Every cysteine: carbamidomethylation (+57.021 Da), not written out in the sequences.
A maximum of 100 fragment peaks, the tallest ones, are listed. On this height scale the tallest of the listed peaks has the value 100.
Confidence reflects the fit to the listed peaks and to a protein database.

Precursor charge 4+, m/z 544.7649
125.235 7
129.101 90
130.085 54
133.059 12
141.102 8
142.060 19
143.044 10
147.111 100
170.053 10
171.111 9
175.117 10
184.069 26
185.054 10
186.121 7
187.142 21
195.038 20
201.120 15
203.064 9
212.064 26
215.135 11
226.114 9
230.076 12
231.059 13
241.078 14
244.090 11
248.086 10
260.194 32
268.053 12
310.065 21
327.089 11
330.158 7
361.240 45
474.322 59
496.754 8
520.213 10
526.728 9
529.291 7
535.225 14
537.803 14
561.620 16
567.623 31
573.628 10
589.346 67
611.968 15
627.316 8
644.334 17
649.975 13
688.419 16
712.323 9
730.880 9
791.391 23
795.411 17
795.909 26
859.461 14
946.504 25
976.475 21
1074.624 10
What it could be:
* NNDDQEEEKKSGNVDITIK [0.99]
Chemical formula: C88H146N26O38 | Monoisotopic mass: 2175.0291 Da | Precursor error: +0.6 ppm | Explained intensity: 60% | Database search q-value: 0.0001 | Observed mass: 2175.030 Da
Annotated peaks: 129.10 y1-18; 130.09 y1-17; 147.11 y1; 187.14 internal-IT-28; 203.06 internal-DD-28; 212.06 b2-17; 215.14 internal-IT; 230.08 internal-ND; 231.06 internal-DD; 244.09 internal-DQ; 260.19 y2; 327.09 b3-17; 361.24 y3; 474.32 y4; 529.29 y10-17^2; 537.80 y10^2; 589.35 y5; 649.98 y17^3; 688.42 y6; 795.41 y14^2; 795.91 y14^2 isotope; 946.50 y9

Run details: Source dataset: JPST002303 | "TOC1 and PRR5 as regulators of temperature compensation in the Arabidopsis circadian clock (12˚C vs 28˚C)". The biological source of the sample is Arabidopsis thaliana. Cleavage enzyme: trypsin. Fragment spectra were generated by HCD and measured on Orbitrap Exploris 480.